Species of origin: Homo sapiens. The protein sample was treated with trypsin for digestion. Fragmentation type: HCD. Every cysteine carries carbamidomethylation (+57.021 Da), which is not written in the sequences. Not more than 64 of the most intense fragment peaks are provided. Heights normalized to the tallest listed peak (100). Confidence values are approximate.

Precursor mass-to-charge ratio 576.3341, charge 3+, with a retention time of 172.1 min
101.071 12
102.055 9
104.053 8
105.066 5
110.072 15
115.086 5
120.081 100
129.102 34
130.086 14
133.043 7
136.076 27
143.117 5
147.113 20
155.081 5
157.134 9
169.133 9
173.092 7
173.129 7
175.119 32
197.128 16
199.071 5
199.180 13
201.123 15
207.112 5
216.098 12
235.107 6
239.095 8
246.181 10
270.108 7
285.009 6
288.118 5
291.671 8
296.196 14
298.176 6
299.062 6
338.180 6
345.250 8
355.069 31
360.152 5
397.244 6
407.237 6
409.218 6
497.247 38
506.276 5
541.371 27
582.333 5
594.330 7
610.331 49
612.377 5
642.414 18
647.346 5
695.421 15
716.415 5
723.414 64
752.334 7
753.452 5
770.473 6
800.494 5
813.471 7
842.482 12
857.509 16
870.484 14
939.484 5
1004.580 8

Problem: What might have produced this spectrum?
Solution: RPQDILFSQTPVVVK
Confidence: high
Also possible: none close

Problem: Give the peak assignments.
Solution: 120.08 -> F immonium; 723.41 -> b6; 610.33 -> b5; 497.25 -> b4; 129.10 -> y1-H2O; 541.37 -> y5; 147.11 -> y1; 642.41 -> y6; 197.13 -> internal PV; 857.51 -> y8; 695.42 -> a6; 870.48 -> b7; 130.09 -> y1-NH3; 296.20 -> internal PVV; 216.10 -> internal SQ; 101.07 -> Q immonium; 842.48 -> a7; 246.18 -> y2; 169.13 -> internal PV-CO; 345.25 -> y3; 1004.58 -> y9; 173.13 -> y3++; 770.47 -> y7; 397.24 -> internal TPVV; 298.18 -> internal TPV; 235.11 -> internal FS; 753.45 -> y7-NH3; 207.11 -> internal FS-CO; 582.33 -> a5

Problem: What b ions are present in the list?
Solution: b4, b5, b6 and b7.

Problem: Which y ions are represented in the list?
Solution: y1, y2, y3, y5, y6, y7, y8 and y9.